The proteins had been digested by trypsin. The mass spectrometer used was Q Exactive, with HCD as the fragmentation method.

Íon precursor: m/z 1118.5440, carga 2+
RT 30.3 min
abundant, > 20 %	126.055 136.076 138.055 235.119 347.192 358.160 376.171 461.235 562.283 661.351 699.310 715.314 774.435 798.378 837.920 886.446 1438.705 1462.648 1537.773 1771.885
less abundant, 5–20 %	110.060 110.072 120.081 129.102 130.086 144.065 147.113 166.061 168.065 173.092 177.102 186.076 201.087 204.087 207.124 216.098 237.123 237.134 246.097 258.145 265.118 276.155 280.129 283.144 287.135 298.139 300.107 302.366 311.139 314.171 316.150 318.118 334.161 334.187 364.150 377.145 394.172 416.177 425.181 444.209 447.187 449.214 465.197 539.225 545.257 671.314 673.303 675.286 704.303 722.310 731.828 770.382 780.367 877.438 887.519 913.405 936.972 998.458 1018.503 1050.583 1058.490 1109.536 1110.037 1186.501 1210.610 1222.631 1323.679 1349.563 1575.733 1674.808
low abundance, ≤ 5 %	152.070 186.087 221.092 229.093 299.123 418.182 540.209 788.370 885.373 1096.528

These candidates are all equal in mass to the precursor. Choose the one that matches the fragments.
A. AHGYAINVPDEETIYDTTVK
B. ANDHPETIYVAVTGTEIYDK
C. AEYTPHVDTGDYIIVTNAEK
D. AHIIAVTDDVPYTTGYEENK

Option: C; peptide: AEYTPHVDTGDYIIVTNAEK. In terms of matched b and y ions, the counts are 2 for A, 2 for B, 31 for C and 1 for D.

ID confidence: almost certain
Fragment ions:
- imm H, 110.072
- y1-H2O+, 129.102
- y1-NH3+, 130.086
- imm Y, 136.076
- y1+, 147.113
- a2+, 173.092
- int NA, 186.087
- b2+, 201.087
- int PH-CO, 207.124
- int TN, 216.098
- int PH, 235.119
- int YT-CO, 237.123
- int HV, 237.134
- y2-H2O+, 258.145
- int YT, 265.118
- y2+, 276.155
- int TNA, 287.135
- int VDT-H2O, 298.139
- int VDT, 316.150
- int PHV, 334.187
- y3+, 347.192
- b3+, 364.150
- int TNAE, 416.177
- y4-NH3+, 444.209
- b4-H2O+, 447.187
- int PHVD, 449.214
- y4+, 461.235
- b4+, 465.197
- y5-NH3+, 545.257
- y5+, 562.283
- y6+, 661.351
- a6+, 671.314
- b12++, 675.286
- b6+, 699.310
- b13++, 731.828
- a7+, 770.382
- y7+, 774.435
- b7-H2O+, 780.367
- b14++, 788.370
- b7+, 798.378
- y16-H2O++, 877.438
- y16++, 886.446
- y8+, 887.519
- b8+, 913.405
- y17++, 936.972
- y18++, 1018.503
- y9+, 1050.583
- parent-H2O++, 1109.536
- parent-NH3++, 1110.037
- b11+, 1186.501
- y11+, 1222.631
- y12+, 1323.679
- b12+, 1349.563
- y13+, 1438.705
- b13+, 1462.648
- y14+, 1537.773
- b14+, 1575.733
- b15+, 1674.808
- y16+, 1771.885